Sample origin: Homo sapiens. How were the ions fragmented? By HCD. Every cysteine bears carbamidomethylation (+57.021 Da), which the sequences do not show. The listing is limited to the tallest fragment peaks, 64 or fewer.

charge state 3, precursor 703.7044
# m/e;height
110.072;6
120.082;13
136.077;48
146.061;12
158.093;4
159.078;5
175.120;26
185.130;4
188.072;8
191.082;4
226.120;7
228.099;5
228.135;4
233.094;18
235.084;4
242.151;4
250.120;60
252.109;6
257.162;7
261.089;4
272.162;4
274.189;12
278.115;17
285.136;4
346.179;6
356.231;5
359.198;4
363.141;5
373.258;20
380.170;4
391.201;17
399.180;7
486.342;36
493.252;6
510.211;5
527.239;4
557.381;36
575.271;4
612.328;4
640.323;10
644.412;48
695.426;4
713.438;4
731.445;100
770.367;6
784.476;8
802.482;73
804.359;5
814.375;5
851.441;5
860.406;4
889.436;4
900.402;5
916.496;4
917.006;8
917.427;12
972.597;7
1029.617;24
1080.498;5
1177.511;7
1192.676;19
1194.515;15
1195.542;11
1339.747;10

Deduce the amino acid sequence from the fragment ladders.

The precursor at m/z 703.7044, charge 3+, has a neutral mass of 2108.091 Da.

y fragments, read from the C-terminus, starting with one water and one proton (19.018):
y1 175.120: +156.102 = R
y2 274.189: +99.069 = V
y3 373.258: +99.069 = V
y4 486.342: +113.084 = L/I
y5 557.381: +71.039 = A
y6 644.412: +87.031 = S
y7 731.445: +87.033 = S
y8 802.482: +71.037 = A
y10 972.597: +170.115 = a gap, perhaps A + V, or G + L/I
y11 1029.617: +57.020 = G
y12 1192.676: +163.059 = Y
y13 1339.747: +147.071 = F
What is left from the last y ion to MH+: 769.35 = a stretch of undetermined residues

b series (read from the N-terminus; start 1.007, a proton):
b2 278.115: +277.108 = a gap, perhaps N + Y
b3 391.201: +113.086 = L/I
b 770.367: +379.166 = a stretch of undetermined residues
b 917.427: +147.060 = F
b 1080.498: +163.071 = Y

Putting the steps together: {277.108}L{379.166}FYG{170.115}ASSALVVR. This is not a full sequence. Leu and Ile weigh the same, so both are written L.

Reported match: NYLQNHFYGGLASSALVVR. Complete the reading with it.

277.108 Da is NY, whose residues add up to 277.106.
379.166 Da is QNH, whose residues add up to 379.160.
170.115 Da is GL, whose residues add up to 170.106.
Its calculated mass is 2108.080 Da, and the precursor gives 2108.091.

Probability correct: 99%
Ion assignments:
m/z 110.072: H immonium
m/z 120.082: F immonium
m/z 136.077: Y immonium
m/z 158.093: y1-NH3
m/z 159.078: int. AS
m/z 175.120: y1
m/z 185.130: int. LA
m/z 228.135: int. GGL
m/z 242.151: int. LQ
m/z 250.120: a2
m/z 252.109: int. NH
m/z 257.162: y2-NH3
m/z 261.089: b2-NH3
m/z 272.162: int. LAS
m/z 274.189: y2
m/z 278.115: b2
m/z 285.136: int. HF
m/z 356.231: y3-NH3
m/z 373.258: y3
m/z 380.170: int. QNH
m/z 391.201: b3
m/z 399.180: int. NHF
m/z 486.342: y4
m/z 493.252: int. LQNH
m/z 527.239: int. QNHF
m/z 557.381: y5
m/z 644.412: y6
m/z 713.438: y7-H2O
m/z 731.445: y7
m/z 770.367: b6
m/z 784.476: y8-H2O
m/z 802.482: y8
m/z 851.441: y16-NH3++
m/z 889.436: a7
m/z 900.402: b7-NH3
m/z 916.496: y17++
m/z 917.006: y17++ isotope
m/z 917.427: b7
m/z 972.597: y10
m/z 1029.617: y11
m/z 1080.498: b8
m/z 1177.511: b10-NH3
m/z 1192.676: y12
m/z 1339.747: y13